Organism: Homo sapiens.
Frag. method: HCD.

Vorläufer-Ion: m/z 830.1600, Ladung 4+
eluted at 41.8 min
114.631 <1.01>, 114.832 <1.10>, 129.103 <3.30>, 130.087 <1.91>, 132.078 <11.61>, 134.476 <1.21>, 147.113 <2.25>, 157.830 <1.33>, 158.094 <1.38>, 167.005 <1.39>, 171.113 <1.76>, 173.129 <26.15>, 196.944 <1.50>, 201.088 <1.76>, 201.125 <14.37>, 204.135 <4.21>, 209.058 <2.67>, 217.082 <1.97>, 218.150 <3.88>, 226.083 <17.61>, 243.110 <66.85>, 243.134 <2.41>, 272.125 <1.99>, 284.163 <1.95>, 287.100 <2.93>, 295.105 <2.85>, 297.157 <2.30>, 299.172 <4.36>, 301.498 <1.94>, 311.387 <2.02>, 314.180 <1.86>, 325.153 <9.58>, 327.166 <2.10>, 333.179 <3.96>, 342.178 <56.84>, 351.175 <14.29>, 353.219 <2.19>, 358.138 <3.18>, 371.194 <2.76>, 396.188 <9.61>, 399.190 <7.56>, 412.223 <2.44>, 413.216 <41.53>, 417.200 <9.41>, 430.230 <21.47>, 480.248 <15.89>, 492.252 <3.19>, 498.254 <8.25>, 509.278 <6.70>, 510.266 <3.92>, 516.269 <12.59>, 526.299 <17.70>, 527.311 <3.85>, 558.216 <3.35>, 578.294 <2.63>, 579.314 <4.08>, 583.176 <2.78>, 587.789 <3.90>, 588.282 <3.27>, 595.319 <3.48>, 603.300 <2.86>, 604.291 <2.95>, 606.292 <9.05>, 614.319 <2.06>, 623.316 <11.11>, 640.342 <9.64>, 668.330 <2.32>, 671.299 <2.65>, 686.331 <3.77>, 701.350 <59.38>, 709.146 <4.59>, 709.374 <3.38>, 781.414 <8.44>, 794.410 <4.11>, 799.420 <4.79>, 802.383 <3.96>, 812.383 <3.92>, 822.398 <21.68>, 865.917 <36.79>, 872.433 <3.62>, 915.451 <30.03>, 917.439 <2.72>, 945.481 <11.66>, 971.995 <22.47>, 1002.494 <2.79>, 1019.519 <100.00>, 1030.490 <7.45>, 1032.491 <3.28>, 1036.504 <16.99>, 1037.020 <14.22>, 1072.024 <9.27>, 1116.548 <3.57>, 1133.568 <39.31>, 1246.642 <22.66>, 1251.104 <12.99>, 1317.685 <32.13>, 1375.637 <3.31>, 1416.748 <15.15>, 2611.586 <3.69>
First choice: TVTDVSTIDGNAAELVSGRPVSDTTEPSSPEGK as its M+1 isotope
Confidence: 0.80
Runners-up: TVTDVSTIDGN(deam)AAELVSGRPVSDTTEPSSPEGK - 0.10
Either deamidation, or the instrument picked a heavier isotope.
Measured neutral mass: 3316.611 Da (M+1 peak)
Fragment ions (top candidate): 147.113: y1 | 204.135: y2 | 333.179: y3 | 430.230: y4 | 604.291: y6 | 701.350: y7 | 351.175: y7^2 | 1032.491: y10 | 822.398: y16^2 | 865.917: y17^2 | 915.451: y18^2 | 971.995: y19^2 | 1036.504: y20^2 | 1072.024: y21^2 | 201.125: b2 | 417.200: b4 | 516.269: b5 | 603.300: b6 | 129.103: y1-H2O | 130.087: y1-NH3 | 412.223: y4-H2O | 342.178: y7-H2O^2 | 812.383: y8-H2O | 284.163: b3-H2O | 399.190: b4-H2O | 498.254: b5-H2O | 686.331: b7-H2O | 799.420: b8-H2O | 173.129: a2 | 243.110: GNA internal | 272.125: AAE internal | 287.100: DGN internal | 358.138: DGNA internal